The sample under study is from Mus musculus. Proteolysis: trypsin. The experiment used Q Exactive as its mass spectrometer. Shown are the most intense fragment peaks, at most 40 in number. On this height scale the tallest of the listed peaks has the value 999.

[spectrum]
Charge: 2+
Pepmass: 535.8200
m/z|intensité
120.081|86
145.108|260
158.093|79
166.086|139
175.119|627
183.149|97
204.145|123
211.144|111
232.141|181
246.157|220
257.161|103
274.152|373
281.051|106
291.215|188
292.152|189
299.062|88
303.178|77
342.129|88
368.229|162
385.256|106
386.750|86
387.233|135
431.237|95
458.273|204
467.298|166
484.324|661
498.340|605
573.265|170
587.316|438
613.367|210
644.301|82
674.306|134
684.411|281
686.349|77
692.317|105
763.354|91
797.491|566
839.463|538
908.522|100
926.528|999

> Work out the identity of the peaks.
y1 at 175.119; y4 at 484.324; y5 at 613.367; y6 at 684.411; y7 at 797.491; b1 at 274.152; b2 at 387.233; b3 at 458.273; b4 at 587.316; y1-NH3 at 158.093; y2-NH3 at 257.161; y4-NH3 at 467.298; a1 at 246.157; internal PI-CO at 183.149; internal PI at 211.144; intact tag at 145.108

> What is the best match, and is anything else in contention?
  [+144.1021]-ELAEPIVR, 0.99